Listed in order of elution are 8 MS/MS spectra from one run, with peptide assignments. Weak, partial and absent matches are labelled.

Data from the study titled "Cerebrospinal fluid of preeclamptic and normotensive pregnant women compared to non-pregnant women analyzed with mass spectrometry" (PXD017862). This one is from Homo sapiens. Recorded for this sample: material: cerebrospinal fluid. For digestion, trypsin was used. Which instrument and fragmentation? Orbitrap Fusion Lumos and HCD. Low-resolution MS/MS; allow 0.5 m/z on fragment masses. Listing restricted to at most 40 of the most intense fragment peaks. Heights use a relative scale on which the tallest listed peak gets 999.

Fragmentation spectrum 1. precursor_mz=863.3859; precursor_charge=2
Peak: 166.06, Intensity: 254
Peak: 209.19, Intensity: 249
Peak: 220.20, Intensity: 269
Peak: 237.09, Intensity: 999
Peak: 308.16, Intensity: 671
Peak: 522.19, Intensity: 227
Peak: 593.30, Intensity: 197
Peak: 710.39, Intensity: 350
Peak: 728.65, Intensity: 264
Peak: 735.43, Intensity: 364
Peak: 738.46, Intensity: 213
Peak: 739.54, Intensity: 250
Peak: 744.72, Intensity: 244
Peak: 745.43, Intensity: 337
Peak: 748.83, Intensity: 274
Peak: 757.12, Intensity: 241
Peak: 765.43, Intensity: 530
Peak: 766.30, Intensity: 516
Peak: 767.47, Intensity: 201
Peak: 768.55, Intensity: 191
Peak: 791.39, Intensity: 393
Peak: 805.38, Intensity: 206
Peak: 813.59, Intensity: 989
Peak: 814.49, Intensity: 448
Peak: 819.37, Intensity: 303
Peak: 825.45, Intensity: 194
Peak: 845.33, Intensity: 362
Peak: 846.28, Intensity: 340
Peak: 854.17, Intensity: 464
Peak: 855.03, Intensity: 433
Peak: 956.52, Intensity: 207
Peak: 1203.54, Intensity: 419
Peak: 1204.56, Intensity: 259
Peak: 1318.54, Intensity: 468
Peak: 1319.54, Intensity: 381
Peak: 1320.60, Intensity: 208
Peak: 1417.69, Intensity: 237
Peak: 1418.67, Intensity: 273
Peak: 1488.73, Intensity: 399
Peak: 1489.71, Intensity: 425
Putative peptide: VHAVDSC[+57.0215]MSFQC[+57.0215]KR isolated at M+1 [99%]
Modifications: carbamidomethylation on C7 and carbamidomethylation on C12
Matched intensity: 51%
Stretches of unproven order: S6-C7, F10-R14
Annotated peaks:
- 738.46: y5
- 825.45: y6
- 956.52: y7
- 1203.54: y9
- 1318.54: y10
- 1417.69: y11
- 1488.73: y12
- 744.72: y12^2
- 813.59: y13^2
- 237.09: b2
- 308.16: b3
- 522.19: b5
- 593.30: y9-H2O^2
- 209.19: a2
- 854.17: precursor-H2O^2
- 1204.56: y9 isotope
- 1319.54: y10 isotope
- 1489.71: y12 isotope

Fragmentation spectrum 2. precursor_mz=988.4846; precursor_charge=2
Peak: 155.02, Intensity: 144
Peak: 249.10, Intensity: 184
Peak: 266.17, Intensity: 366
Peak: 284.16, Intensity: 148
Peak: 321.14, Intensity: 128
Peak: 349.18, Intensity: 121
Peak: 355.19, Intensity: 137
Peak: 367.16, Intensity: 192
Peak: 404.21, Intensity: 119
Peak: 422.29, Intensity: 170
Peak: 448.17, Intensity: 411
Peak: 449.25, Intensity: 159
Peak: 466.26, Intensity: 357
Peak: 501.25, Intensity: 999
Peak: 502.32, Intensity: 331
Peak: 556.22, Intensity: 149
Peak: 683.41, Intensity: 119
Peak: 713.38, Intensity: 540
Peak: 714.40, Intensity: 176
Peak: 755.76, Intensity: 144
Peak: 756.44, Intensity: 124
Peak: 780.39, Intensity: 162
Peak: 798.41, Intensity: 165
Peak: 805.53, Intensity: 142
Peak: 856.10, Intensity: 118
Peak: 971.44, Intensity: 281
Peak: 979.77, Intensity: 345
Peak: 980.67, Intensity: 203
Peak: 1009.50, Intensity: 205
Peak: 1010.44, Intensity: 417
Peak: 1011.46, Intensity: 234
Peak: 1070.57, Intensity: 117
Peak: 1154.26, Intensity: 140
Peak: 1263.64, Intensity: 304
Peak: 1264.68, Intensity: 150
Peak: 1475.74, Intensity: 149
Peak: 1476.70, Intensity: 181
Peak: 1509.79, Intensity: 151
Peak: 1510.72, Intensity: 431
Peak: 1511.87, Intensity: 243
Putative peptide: HQTVPQNTGGKN[+0.9840]PDPWAK [80%]
Annotated peaks:
- 404.21: y3
- 501.25: y4
- 713.38: y6
- 1070.57: y10
- 1510.72: y14
- 755.76: y14^2
- 856.10: y16^2
- 266.17: b2
- 367.16: b3
- 466.26: b4
- 1263.64: b12
- 1475.74: b14
- 249.10: b2-NH3
- 349.18: b3-H2O
- 448.17: b4-H2O
- 805.53: b7 or y15^2
- 979.77: precursor-H2O^2
- 502.32: y4 isotope
- 714.40: y6 isotope
- 1264.68: b12 isotope
- 1511.87: y14 isotope

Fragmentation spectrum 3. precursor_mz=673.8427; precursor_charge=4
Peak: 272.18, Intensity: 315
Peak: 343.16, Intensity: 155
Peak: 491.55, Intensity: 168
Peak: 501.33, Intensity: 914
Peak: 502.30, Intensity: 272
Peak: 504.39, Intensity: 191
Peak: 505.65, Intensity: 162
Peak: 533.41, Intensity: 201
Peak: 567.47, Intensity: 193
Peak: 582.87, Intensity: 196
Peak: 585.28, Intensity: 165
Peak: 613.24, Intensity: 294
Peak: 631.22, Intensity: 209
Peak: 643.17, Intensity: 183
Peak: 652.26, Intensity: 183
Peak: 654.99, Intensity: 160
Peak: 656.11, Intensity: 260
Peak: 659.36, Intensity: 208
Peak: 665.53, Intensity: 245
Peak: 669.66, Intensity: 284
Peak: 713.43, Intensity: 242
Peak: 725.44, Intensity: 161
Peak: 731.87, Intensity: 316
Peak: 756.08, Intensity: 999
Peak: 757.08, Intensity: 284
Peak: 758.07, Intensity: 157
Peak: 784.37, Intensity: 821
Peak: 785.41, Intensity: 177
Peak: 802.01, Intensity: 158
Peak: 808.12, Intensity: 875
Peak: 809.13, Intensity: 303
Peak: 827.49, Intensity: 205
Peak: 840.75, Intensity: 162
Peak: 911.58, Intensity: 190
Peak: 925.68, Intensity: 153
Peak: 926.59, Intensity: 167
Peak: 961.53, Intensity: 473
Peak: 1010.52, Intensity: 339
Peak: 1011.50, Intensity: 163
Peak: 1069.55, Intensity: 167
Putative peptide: GDVAFVKHQTVPQ[+0.9840]NTGGKNPDPWAK [50%] / GDVAFVKHQTVPQN[+0.9840]TGGKNPDPWAK [35%]
The peaks do not settle the modification site.
Annotated peaks for the leading candidate:
- 501.33: y4
- 713.43: y6
- 827.49: y7
- 1069.55: y10
- 643.17: y12^2
- 756.08: y14^2
- 504.39: y14^3
- 784.37: y21^3
- 808.12: y22^3
- 272.18: b3
- 343.16: b4
- 669.66: precursor-H2O^4
- 502.30: y4 isotope

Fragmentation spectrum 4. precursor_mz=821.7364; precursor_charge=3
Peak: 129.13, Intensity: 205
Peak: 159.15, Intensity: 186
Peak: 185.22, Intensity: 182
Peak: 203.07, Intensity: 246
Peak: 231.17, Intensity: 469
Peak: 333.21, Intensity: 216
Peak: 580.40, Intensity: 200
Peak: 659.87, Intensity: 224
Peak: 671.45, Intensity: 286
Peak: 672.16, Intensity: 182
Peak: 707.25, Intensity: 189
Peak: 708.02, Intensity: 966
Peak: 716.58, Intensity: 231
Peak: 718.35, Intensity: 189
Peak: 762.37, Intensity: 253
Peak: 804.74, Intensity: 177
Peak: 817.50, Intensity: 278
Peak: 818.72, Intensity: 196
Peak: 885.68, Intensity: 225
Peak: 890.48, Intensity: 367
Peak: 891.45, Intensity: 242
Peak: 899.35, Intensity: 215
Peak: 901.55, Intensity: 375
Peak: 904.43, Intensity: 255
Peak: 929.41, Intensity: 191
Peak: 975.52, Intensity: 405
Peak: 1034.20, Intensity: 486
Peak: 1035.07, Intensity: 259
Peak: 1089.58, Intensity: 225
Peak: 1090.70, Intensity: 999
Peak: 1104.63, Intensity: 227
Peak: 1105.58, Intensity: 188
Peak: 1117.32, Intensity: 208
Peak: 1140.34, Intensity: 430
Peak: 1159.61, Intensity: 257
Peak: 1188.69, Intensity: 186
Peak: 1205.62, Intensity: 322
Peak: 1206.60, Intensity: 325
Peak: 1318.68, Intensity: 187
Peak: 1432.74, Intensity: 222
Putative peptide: TEIDKPSQMQ[+0.9840]VTDVQDNSISVK [65%] / TEIDKPSQ[+0.9840]MQVTDVQDNSISVK [15%] / TEIDKPSQMQVTDVQ[+0.9840]DNSISVK [5%]
The peaks do not settle the modification site.
Annotated peaks for the leading candidate:
- 333.21: y3
- 762.37: y7
- 890.48: y8
- 1104.63: y10
- 1205.62: y11
- 1117.32: y20^2
- 231.17: b2
- 899.35: b8
- 580.40: b10^2
- 129.13: y1-H2O
- 671.45: b12-H2O^2
- 203.07: a2
- 891.45: y8 isotope
- 1105.58: y10 isotope

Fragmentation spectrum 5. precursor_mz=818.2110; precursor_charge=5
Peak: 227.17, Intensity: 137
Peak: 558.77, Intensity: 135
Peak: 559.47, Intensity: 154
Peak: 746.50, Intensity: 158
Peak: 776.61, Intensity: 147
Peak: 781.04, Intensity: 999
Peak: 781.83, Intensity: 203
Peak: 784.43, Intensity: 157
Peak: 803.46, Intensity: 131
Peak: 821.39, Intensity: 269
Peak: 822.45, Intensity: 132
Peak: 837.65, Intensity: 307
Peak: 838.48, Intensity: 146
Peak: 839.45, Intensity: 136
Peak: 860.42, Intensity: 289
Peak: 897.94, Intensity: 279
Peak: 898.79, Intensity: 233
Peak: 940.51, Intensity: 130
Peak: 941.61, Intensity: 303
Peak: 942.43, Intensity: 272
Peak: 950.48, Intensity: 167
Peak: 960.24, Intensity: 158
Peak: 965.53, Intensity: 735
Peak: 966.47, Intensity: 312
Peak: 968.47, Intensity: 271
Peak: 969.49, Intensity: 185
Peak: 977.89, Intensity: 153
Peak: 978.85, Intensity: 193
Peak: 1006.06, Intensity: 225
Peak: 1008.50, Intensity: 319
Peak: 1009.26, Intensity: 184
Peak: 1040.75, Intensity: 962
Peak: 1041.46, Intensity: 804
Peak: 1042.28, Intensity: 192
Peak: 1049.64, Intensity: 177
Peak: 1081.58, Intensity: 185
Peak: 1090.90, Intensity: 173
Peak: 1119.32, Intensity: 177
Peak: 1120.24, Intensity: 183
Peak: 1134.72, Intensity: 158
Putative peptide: VHVSEEGTEPEAMLQ[+0.9840]VLGPKPALPAGTEDTAKEDAANRK [45%] / VHVSEEGTEPEAMLQVLGPKPALPAGTEDTAKEDAANRK isolated at M+1 [20%]
Deamidation and a 13C precursor both add about 1 Da.
Annotated peaks for the leading candidate:
- 559.47: y5
- 803.46: y7
- 837.65: y16^2
- 977.89: y19^2
- 1090.90: y21^2
- 1119.32: y22^2
- 784.43: y23^3
- 897.94: y26^3
- 941.61: y27^3
- 965.53: y28^3
- 1008.50: y29^3
- 1040.75: y30^3
- 968.47: b9
- 1081.58: y21-H2O^2
- 821.39: b8-H2O
- 950.48: b9-H2O
- 940.51: a9
- 746.50: y22^3 or b14-H2O^2
- 860.42: y25^3 or b16-H2O^2
- 822.45: b8-H2O isotope
- 969.49: b9 isotope

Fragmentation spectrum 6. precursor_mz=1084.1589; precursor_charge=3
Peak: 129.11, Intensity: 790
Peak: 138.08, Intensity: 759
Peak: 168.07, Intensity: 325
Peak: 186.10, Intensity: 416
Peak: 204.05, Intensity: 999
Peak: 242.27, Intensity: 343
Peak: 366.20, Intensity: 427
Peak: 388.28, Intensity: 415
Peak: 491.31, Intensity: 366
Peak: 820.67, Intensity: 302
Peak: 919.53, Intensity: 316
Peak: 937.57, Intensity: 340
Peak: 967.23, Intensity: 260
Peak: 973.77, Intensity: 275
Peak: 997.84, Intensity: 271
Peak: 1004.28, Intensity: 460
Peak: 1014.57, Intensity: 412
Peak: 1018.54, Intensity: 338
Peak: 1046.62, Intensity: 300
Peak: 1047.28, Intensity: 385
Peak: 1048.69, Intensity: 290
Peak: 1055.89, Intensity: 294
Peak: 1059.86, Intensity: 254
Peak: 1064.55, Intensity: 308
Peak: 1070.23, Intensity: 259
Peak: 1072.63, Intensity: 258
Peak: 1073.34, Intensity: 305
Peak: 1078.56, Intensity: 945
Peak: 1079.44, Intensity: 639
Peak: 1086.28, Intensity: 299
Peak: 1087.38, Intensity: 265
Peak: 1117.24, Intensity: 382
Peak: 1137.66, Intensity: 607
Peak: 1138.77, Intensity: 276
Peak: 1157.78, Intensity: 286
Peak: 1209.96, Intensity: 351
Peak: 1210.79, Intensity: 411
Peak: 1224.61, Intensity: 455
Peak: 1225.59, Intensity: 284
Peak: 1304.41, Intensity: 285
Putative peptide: LKC[+57.0215]DEWSVNSVGKIEC[+57.0215]VSAETTEDC[+57.0215]IAK and a sodium ion in place of a proton (+21.982 Da), position not fixed by the fragments [40%]
Annotated peaks:
- 491.31: y4
- 937.57: y8
- 1137.66: y10
- 1224.61: y11
- 967.23: y17^2
- 1059.86: y19^2
- 1117.24: y20^2
- 1209.96: y22^2
- 1046.62: y27^3
- 242.27: b2
- 919.53: b7
- 1018.54: b8
- 129.11: y1-H2O
- 997.84: y26-H2O^3
- 1048.69: b18-H2O^2
- 1157.78: b20^2 or y21-H2O^2
- 1078.56: precursor-H2O^3
- 1138.77: y10 isotope
- 1225.59: y11 isotope

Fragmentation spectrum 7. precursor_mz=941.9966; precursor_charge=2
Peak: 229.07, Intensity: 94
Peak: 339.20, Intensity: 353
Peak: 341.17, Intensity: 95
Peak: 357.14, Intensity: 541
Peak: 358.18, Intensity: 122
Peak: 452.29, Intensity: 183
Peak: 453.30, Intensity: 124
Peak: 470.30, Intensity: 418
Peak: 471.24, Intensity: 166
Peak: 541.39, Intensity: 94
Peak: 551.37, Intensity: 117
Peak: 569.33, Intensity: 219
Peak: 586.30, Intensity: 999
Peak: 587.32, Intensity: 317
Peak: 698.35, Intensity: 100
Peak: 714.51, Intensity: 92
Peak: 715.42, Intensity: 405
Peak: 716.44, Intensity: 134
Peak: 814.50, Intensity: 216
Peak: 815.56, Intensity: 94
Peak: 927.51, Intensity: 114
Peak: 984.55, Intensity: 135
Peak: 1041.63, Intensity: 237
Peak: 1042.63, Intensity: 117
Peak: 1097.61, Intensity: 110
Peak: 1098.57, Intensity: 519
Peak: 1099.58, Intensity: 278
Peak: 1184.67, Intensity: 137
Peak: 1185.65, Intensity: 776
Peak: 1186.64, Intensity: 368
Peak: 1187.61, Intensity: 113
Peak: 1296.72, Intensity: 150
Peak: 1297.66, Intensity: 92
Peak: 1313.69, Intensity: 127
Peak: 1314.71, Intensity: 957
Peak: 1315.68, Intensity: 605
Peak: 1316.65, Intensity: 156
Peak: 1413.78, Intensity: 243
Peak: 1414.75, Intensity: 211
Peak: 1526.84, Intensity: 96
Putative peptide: RGGSLPSRHQTHGSHLR [85%]
Modifications: none
Matched intensity: 22%
Stretches of unproven order: R1-P6, S7-H12, G13-R17
Annotated peaks:
- 569.33: y5
- 1315.68: y11
- 1314.71: b12
- 341.17: b4-NH3
- 1296.72: b12-H2O
- 551.37: b6-NH3 or y5-H2O
- 1316.65: y11 isotope

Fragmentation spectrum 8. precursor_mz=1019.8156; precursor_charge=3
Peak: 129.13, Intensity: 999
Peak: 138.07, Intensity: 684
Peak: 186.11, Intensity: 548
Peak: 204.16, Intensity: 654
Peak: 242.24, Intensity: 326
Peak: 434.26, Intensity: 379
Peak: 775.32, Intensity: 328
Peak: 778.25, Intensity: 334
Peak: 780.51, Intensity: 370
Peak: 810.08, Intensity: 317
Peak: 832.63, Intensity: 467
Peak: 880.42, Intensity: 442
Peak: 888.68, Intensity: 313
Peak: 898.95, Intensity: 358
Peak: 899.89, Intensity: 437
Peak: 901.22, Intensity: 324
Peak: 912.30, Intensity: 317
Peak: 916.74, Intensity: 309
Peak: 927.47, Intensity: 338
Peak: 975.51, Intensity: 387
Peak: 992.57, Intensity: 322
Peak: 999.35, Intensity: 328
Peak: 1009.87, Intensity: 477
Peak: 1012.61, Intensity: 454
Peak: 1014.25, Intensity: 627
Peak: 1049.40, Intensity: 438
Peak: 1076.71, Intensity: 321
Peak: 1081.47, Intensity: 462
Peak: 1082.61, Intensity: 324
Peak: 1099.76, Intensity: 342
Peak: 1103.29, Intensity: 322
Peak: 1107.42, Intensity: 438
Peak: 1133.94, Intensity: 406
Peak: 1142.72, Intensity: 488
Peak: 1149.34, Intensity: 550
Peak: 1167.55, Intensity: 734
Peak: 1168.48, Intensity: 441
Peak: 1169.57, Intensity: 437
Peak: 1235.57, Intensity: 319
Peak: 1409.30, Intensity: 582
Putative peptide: LKCDEWSVNSVGKIECVSAETTEDCIAK [90%]
Modifications: none
Matched intensity: 29%
Stretches of unproven order: L1-K2, C3-E5, S7-V8, N9-V11, G12-I14, E15-V17, S18-E20, T21-D24, C25-K28
Annotated peaks:
- 434.26: y4
- 880.42: y8
- 1167.55: y11
- 898.95: y17^2
- 1049.40: y20^2
- 1235.57: y23^2
- 242.24: b2
- 775.32: b6
- 780.51: b14^2
- 129.13: y1-H2O
- 1168.48: y11 isotope